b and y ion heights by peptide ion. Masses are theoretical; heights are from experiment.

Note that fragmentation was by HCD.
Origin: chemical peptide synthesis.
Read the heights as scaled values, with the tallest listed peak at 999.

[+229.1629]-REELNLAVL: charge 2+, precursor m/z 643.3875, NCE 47
    132.102  40 <y1+>
    231.170  40 <y2+>
    379.224  100 <b4++>
    386.271  60 <b1+>
    436.245  999 <b5++>
    492.787  130 <b6++>
    515.314  30 <b2+>
    528.306  40 <b7++>
    644.357  90 <b3+>
    757.441  60 <b4+>
    871.484  320 <b5+>
    984.568  40 <b6+>
    1055.605  20 <b7+>

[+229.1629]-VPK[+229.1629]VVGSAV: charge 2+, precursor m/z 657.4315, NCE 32
    189.123  20 <y2+>
    329.239  999 <b1+>
    333.177  20 <y4+>
    426.291  10 <b2+>
    432.245  20 <y5+>
    441.812  230 <b4++>
    491.347  500 <b5++>
    493.316  100 <y8++>
    519.857  220 <b6++>
    531.314  10 <y6+>
    563.373  450 <b7++>
    598.892  549 <b8++>
    882.618  30 <b4+>
    888.572  10 <y7+>
    985.624  979 <y8+>
    1038.708  20 <b6+>

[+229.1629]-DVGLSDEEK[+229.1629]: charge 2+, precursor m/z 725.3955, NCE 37
    345.197  999 <b1+>
    376.276  440 <y1+>
    444.266  310 <b2+>
    501.287  430 <b3+>
    505.318  250 <y2+>
    614.371  270 <b4+>
    634.361  470 <y3+>
    701.403  120 <b5+>
    749.388  140 <y4+>
    816.430  500 <b6+>
    836.420  270 <y5+>
    945.473  160 <b7+>
    949.504  90 <y6+>
    1006.525  290 <y7+>
    1074.515  140 <b8+>
    1105.594  230 <y8+>

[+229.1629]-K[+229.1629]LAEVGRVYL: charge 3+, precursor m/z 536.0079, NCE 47
    132.102  70 <y1+>
    294.218  260 <b1++>
    295.165  130 <y2+>
    350.760  170 <b2++>
    386.278  300 <b3++>
    450.800  999 <b4++>
    500.334  270 <b5++>
    528.845  350 <b6++>
    550.335  20 <y4+>
    607.356  90 <y5+>
    700.512  40 <b2+>
    706.425  200 <y6+>
    771.549  20 <b3+>
    835.467  70 <y7+>
    900.592  100 <b4+>
    906.504  200 <y8+>
    999.660  20 <b5+>
    1019.588  120 <y9+>
    1056.682  30 <b6+>

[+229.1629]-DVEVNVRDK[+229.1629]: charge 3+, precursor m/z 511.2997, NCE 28
    324.206  40 <y3++>
    345.197  310 <b1+>
    373.740  100 <y4++>
    376.276  420 <y1+>
    430.761  40 <y5++>
    444.266  270 <b2+>
    480.295  619 <y6++>
    491.303  529 <y2+>
    521.298  150 <b7++>
    544.817  110 <y7++>
    573.308  999 <b3+>
    578.812  210 <b8++>
    594.351  699 <y8++>
    647.404  20 <y3+>
    672.377  390 <b4+>
    786.419  400 <b5+>
    860.515  20 <y5+>
    885.488  90 <b6+>
    959.584  30 <y6+>
    1088.626  10 <y7+>

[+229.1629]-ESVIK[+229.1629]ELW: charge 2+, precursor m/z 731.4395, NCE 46
    205.097  60 <y1+>
    359.213  569 <b1+>
    446.245  999 <b2+>
    508.331  140 <b5++>
    545.313  979 <b3+>
    572.853  140 <b6++>
    658.397  460 <b4+>
    804.482  130 <y4+>
    917.566  80 <y5+>
    1103.666  40 <y7+>

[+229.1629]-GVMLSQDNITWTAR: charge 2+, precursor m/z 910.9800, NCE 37
    175.119  699 <y1+>
    246.156  150 <y2+>
    287.192  999 <b1+>
    347.204  140 <y3+>
    386.260  949 <b2+>
    517.301  989 <b3+>
    533.283  160 <y4+>
    630.385  639 <b4+>
    634.331  180 <y5+>
    717.417  290 <b5+>
    747.415  90 <y6+>
    845.475  140 <b6+>
    861.458  919 <y7+>
    960.502  509 <b7+>
    1074.545  400 <b8+>
    1104.543  90 <y9+>
    1187.629  160 <b9+>
    1191.575  290 <y10+>
    1288.677  100 <b10+>
    1304.659  190 <y11+>
    1435.700  220 <y12+>
    1534.768  60 <y13+>
    1646.841  80 <b13+>

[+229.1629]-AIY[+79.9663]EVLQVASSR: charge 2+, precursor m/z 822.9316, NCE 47
    175.119  500 <y1+>
    262.151  170 <y2+>
    301.207  999 <b1+>
    349.183  160 <y3+>
    414.291  480 <b2+>
    420.220  230 <y4+>
    519.289  120 <y5+>
    647.347  100 <y6+>
    657.321  200 <b3+>
    760.431  90 <y7+>
    786.364  539 <b4+>
    859.500  90 <y8+>
    885.432  330 <b5+>
    988.542  40 <y9+>
    998.516  100 <b6+>
    1126.575  20 <b7+>
    1231.572  10 <y10+>

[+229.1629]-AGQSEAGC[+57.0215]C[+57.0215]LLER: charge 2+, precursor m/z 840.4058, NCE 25
    175.119  999 <y1+>
    301.207  490 <b1+>
    304.162  60 <y2+>
    358.229  190 <b2+>
    486.287  440 <b3+>
    530.330  90 <y4+>
    573.319  150 <b4+>
    690.360  50 <y5+>
    702.362  599 <b5+>
    773.399  320 <b6+>
    830.421  90 <b7+>
    907.412  300 <y7+>
    978.450  599 <y8+>
    990.451  170 <b8+>
    1107.492  160 <y9+>
    1150.482  220 <b9+>
    1194.524  420 <y10+>
    1263.566  340 <b10+>
    1322.583  130 <y11+>
    1376.650  180 <b11+>
    1379.604  490 <y12+>
    1505.693  759 <b12+>

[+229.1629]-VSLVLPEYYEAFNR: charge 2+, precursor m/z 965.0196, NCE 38
    175.119  350 <y1+>
    289.162  80 <y2+>
    329.239  819 <b1+>
    416.271  889 <b2+>
    436.230  70 <y3+>
    507.267  460 <y4+>
    529.355  999 <b3+>
    628.423  969 <b4+>
    636.310  50 <y5+>
    741.507  569 <b5+>
    799.373  40 <y6+>
    962.437  160 <y7+>
    967.603  110 <b7+>
    1091.479  30 <y8+>
    1130.666  40 <b8+>
    1188.532  420 <y9+>
    1301.616  170 <y10+>
    1400.684  80 <y11+>
    1513.769  30 <y12+>
    1600.801  60 <y13+>

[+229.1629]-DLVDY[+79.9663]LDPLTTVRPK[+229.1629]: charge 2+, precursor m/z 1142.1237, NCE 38
    345.197  370 <b1+>
    376.276  90 <y1+>
    458.281  280 <b2+>
    473.328  170 <y2+>
    557.350  180 <b3+>
    570.869  140 <y8++>
    629.430  50 <y3+>
    672.377  380 <b4+>
    728.498  40 <y4+>
    806.439  20 <y11++>
    829.546  50 <y5+>
    905.963  30 <b13++>
    915.406  70 <b5+>
    930.593  60 <y6+>
    1028.490  70 <b6+>
    1140.730  999 <y8+>
    1143.517  370 <b7+>
    1255.757  70 <y9+>
    1368.841  30 <y10+>
    1611.871  20 <y11+>
    1726.898  30 <y12+>
    1825.966  20 <y13+>

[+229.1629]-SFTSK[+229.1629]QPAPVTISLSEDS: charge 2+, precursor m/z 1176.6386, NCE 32
    221.077  30 <y2+>
    317.202  70 <b1+>
    350.119  30 <y3+>
    437.151  60 <y4+>
    464.271  70 <b2+>
    550.235  30 <y5+>
    565.318  60 <b3+>
    637.268  50 <y6+>
    652.350  50 <b4+>
    701.908  90 <b9++>
    750.352  40 <y7+>
    751.443  909 <b10++>
    801.966  999 <b11++>
    851.399  60 <y8+>
    858.508  809 <b12++>
    902.024  929 <b13++>
    958.567  270 <b14++>
    1002.083  280 <b15++>
    1009.608  160 <b5+>
    1047.520  130 <y10+>
    1066.604  140 <b16++>
    1124.117  529 <b17++>
    1137.667  480 <b6+>
    1215.610  70 <y12+>
    1305.757  350 <b8+>
    1501.878  70 <b10+>
    1602.926  40 <b11+>

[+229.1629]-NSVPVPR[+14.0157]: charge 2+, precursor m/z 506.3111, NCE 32
    189.135  450 <y1+>
    286.187  160 <y2+>
    344.213  260 <b1+>
    431.245  290 <b2+>
    482.309  509 <y4+>
    530.314  999 <b3+>
    581.377  120 <y5+>
    627.366  110 <b4+>
    668.409  210 <y6+>
    726.435  939 <b5+>
    823.488  30 <b6+>

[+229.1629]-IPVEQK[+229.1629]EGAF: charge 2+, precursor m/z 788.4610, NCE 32
    343.254  380 <b1+>
    539.375  10 <b3+>
    577.371  20 <b6++>
    617.337  80 <y9++>
    641.892  60 <b7++>
    668.418  40 <b4+>
    670.403  30 <b8++>
    705.922  80 <b9++>
    780.445  60 <y5+>
    908.504  70 <y6+>
    1037.547  90 <y7+>
    1136.615  30 <y8+>
    1233.668  999 <y9+>